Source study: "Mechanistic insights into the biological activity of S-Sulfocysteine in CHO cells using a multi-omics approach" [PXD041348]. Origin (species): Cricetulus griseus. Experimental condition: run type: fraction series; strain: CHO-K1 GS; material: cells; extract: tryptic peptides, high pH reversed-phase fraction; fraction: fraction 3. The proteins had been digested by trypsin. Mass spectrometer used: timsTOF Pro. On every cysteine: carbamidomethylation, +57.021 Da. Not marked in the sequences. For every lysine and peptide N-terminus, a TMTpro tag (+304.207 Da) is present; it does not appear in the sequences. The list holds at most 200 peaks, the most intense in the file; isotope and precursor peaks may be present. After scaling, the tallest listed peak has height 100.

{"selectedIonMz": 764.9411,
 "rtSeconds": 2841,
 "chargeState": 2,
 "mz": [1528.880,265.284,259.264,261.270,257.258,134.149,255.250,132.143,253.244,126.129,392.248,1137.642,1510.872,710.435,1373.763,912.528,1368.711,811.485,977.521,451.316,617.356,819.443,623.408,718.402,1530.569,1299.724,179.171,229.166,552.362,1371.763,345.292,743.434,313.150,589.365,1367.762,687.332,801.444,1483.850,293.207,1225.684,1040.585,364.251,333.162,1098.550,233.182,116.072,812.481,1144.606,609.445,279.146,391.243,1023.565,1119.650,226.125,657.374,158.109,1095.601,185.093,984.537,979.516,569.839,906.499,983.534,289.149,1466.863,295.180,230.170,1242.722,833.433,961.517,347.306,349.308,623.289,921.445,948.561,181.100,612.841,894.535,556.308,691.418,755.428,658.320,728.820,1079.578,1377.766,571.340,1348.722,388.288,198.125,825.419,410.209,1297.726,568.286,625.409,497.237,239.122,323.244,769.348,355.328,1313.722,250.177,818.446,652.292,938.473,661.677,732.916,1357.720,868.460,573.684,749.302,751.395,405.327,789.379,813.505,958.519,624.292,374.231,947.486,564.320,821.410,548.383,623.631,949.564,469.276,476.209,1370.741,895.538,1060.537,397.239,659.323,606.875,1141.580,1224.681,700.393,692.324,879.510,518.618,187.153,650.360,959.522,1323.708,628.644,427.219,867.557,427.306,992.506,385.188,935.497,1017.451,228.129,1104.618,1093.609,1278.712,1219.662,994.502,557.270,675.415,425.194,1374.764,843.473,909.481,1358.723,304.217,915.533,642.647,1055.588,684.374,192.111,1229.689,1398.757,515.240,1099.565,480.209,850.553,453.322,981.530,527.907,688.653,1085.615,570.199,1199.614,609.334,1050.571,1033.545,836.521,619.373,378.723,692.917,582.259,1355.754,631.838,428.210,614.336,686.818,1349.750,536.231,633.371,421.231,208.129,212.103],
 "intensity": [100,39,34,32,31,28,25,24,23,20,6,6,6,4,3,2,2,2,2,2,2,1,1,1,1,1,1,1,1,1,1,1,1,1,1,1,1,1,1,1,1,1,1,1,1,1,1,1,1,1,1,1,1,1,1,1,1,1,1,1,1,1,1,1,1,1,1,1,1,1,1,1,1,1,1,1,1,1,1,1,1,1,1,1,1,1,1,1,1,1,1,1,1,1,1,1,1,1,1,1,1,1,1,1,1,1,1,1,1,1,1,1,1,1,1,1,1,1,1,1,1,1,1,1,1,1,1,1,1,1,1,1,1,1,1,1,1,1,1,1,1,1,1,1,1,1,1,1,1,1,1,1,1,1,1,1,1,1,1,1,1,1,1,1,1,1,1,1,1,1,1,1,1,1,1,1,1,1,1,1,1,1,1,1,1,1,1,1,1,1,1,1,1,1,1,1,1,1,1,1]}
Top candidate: SPQTTSATK
Confidence: 90%
Modified residues: only the fixed ones
Elemental formula: C53[13C]14H115N13[15N]4O22
Calculated mass: 1527.8754 Da
Precursor mass error: -5.0 ppm
Bonds covered: 8 of 8
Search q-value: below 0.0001
Species: Cricetulus griseus
Order taken from the database: none
Fragment annotation:
tag reporter 126.129
tag reporter 132.143
tag reporter 134.149
a1 364.251
b1 392.248
y5-H2O^2+ 397.239
y1 451.316
y2 552.362
a3 589.365
b3 617.356
y3 623.408
b4-H2O 700.393
y4 710.435
b4 718.402
b5-H2O 801.444
y5 811.485
y5 isotope 812.481
b5 819.443
y6 912.528
b7 977.521
y7-NH3 1023.565
y7 1040.585
y8 1137.642
precursor 1528.880